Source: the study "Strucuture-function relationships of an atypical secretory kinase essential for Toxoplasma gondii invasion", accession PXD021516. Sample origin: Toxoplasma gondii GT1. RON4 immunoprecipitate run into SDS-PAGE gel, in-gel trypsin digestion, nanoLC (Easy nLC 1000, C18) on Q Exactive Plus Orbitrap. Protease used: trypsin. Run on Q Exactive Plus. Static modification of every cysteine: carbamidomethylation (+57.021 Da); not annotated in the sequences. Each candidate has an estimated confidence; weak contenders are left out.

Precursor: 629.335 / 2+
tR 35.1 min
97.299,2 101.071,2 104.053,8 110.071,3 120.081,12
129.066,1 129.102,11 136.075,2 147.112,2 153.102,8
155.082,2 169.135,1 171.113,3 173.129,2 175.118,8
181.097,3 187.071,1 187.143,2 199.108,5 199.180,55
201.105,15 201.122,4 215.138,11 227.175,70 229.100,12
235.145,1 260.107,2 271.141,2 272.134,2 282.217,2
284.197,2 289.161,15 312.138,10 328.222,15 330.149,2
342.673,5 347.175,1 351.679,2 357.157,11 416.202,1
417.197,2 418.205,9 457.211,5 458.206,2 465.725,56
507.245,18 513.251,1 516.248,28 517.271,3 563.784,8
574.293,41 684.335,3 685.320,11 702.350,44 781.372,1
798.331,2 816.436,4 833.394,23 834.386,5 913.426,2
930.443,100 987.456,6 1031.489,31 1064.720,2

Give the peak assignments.
y1 +R (175.118); y3 +GG (289.161); y4 +E (418.205); y5 +V (517.271); y6 +G (574.293); y7 +Q (702.350); y7^2 (351.679); y8 +M (833.394); y8^2 (417.197); y9 +P (930.443); y9^2 (465.725); y10 +T (1031.489); y10^2 (516.248); b2 +IL (227.175); b3 +T (328.222); y3-NH3 (272.134); y7-H2O (684.335); y7-NH3 (685.320); y7-H2O^2 (342.673); y9-NH3^2 (457.211); y10-H2O^2 (507.245); y11-H2O^2 (563.784); a2 (199.180); TP-CO internal (171.113); TP-H2O internal (181.097); EG internal (187.071); LT-CO internal (187.143); TP internal (199.108); PM-CO internal (201.105); LT internal (215.138); PM internal (229.100); MQ internal (260.107); TPM-H2O internal (312.138); TPM internal (330.149); PMQ internal (357.157); TPMQ internal (458.206); PMQGV internal (513.251); Imm-Q (101.071); Imm-M (104.053)

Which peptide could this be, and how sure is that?
ILTPMQGVEGGR, probability 99%

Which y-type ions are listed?
y1, y3, y4, y5, y6, y7, y8, y9 and y10.

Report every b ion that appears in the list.
b2 and b3.

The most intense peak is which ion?
m/z 930.443 corresponds to y9, i.e. the last 9 residues (PMQGVEGGR), charge 1+.